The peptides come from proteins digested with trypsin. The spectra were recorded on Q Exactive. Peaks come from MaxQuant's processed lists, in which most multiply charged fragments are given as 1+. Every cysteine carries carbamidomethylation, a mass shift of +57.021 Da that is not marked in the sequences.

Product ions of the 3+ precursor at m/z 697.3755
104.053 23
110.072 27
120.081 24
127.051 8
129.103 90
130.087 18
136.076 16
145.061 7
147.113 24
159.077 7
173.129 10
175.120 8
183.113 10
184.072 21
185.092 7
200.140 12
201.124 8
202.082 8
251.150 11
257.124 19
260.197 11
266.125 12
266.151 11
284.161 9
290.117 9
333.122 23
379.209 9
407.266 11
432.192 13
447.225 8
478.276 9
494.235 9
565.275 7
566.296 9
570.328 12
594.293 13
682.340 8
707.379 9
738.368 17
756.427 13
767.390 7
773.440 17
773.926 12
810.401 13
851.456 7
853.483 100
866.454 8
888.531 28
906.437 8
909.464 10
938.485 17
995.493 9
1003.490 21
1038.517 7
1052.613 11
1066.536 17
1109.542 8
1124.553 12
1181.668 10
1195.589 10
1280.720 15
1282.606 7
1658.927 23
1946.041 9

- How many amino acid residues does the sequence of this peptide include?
  18 amino acid residues.

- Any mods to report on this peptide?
  Yes. What should be reported: carbamylation on the N-terminus.

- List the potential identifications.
  (+43.01)-TGMVIHQVEAKPSVYFIK
Conf.: probable

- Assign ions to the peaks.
  147.113 (y(1) +K) | 260.197 (y(2) +I) | 407.266 (y(3) +F) | 570.328 (y(4) +Y) | 756.427 (y(6) +SV) | 853.483 (y(7) +P) | 1052.613 (y(9) +AK) | 1181.668 (y(10) +E) | 1280.720 (y(11) +V) | 1658.927 (y(14) +IHQ) | 1946.041 (y(17) +GMV) | 145.061 (b(1) +(+43.01)-T) | 202.082 (b(2) +G) | 333.122 (b(3) +M) | 432.192 (b(4) +V) | 682.340 (b(6) +IH) | 810.401 (b(7) +Q) | 909.464 (b(8) +V) | 1038.517 (b(9) +E) | 1109.542 (b(10) +A) | 129.103 (y(1)-H2O) | 130.087 (y(1)-NH3) | 184.072 (b(2)-H2O) | 185.092 (internal PS) | 200.140 (internal AK) | 251.150 (internal IH) | 266.125 (internal HQ) | 266.151 (internal PSV-H2O) | 284.161 (internal PSV) | 379.209 (internal IHQ) | 447.225 (internal PSVY) | 478.276 (internal VIHQ) | 494.235 (internal HQVE) | 594.293 (internal PSVYF) | 707.379 (internal PSVYFI) | 104.053 (immonium M) | 110.072 (immonium H) | 120.081 (immonium F) | 136.076 (immonium Y)

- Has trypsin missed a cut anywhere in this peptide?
  None present.

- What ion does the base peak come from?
  The peak at m/z 853.483 belongs to y(7), i.e. the last 7 residues (PSVYFIK), charge 1+.

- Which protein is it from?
  Spindlin-1 (SPIN1, Q9Y657), residues 229 to 246; it is shared, with other genes numbering 1.